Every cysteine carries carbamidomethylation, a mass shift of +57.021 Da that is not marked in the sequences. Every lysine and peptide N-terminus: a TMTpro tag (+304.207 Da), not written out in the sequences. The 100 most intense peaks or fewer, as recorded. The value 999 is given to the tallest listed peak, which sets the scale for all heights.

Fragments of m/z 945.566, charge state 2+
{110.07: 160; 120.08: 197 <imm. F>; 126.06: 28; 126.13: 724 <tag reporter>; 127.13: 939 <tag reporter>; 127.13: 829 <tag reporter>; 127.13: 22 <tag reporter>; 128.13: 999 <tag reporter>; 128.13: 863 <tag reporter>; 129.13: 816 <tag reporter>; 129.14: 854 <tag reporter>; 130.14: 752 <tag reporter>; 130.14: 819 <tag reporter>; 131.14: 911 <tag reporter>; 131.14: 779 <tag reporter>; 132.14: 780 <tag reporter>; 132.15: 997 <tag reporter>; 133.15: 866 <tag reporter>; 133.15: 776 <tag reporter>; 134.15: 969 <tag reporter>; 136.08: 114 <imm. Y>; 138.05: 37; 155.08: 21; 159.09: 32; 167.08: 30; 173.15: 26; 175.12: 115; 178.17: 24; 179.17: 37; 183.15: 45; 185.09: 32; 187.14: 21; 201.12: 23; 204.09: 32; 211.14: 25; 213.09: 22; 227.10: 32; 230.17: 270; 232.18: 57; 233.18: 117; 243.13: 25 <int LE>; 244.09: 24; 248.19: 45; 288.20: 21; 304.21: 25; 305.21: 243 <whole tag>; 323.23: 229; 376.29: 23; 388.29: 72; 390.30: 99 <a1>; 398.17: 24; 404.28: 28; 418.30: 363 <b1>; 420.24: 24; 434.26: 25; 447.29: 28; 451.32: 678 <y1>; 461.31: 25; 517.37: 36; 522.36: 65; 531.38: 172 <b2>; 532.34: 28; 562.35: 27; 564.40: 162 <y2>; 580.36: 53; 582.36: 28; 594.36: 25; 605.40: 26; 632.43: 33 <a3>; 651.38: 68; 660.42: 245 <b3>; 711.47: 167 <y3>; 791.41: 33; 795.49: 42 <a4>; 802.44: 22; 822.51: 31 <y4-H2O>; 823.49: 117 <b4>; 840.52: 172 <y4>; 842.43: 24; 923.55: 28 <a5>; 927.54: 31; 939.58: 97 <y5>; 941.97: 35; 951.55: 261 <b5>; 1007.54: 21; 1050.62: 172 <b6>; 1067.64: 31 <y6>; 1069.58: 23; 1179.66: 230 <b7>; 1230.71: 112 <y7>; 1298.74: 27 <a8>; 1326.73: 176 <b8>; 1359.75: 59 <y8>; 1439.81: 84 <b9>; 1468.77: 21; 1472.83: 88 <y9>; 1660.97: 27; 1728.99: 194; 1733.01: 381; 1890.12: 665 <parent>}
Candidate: LLEYQVEFIK
ID confidence: 99%
Calculated monoisotopic mass: 1889.1159 Da
Share of listed intensity explained: 86%
Cleavages seen: 9 of 9
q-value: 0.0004
Observed mass: 1889.117 Da

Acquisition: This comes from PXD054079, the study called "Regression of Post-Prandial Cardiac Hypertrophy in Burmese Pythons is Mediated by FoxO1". The sample comes from Python bivittatus. The proteins were cleaved with trypsin. Data acquired on Q Exactive HF-X. The software merged each recognised isotope cluster into one peak at charge 1.